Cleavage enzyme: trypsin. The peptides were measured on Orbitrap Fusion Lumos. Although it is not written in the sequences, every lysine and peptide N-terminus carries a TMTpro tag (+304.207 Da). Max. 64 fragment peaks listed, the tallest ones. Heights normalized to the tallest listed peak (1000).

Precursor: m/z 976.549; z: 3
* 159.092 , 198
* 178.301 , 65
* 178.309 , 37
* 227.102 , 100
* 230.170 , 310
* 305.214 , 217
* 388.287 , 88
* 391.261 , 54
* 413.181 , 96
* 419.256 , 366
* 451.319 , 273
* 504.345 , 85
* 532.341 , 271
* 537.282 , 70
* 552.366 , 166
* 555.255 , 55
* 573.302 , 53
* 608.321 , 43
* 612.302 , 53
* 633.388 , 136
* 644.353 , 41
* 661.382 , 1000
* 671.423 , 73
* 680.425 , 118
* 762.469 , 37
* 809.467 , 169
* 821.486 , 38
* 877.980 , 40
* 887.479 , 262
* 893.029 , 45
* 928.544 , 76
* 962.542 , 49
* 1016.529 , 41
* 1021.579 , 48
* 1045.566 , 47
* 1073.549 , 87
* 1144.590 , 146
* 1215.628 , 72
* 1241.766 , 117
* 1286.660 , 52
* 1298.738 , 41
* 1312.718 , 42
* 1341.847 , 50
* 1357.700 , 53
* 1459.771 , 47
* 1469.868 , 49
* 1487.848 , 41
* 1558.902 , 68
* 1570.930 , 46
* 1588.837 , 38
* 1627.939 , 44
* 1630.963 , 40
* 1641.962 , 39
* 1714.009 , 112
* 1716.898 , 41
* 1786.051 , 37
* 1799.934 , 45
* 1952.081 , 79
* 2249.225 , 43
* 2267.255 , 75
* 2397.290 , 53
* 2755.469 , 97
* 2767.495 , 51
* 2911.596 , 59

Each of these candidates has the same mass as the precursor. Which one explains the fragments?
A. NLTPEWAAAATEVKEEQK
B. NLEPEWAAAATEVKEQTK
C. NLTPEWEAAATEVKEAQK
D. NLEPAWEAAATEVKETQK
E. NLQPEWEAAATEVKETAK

Candidate B.

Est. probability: 0.99
Peak identities:
| m/z | ion |
|---|---|
| 661.382 | b3 |
| 419.256 | b1 |
| 451.319 | y1 |
| 532.341 | b2 |
| 887.479 | b5 |
| 305.214 | tag ion |
| 159.092 | Imm-W |
| 809.467 | y4 |
| 552.366 | y2 |
| 1144.590 | b7 |
| 633.388 | a3 |
| 680.425 | y3 |
| 1241.766 | y5 |
| 227.102 | EP internal |
| 413.181 | PEW internal |
| 1073.549 | b6 |
| 504.345 | a2 |
| 2267.255 | y15 |
| 1215.628 | b8 |
| 555.255 | PEWAA internal |
| 391.261 | a1 |
| 1357.700 | b10 |
| 1286.660 | b9 |
| 1469.868 | y7 |
| 1045.566 | a6 |
| 1570.930 | y8 |
| 2249.225 | y15-18 |
| 644.353 | b3-17 |
| 1641.962 | y9 |
| 821.486 | y9^2 |
| 762.469 | TEVK internal |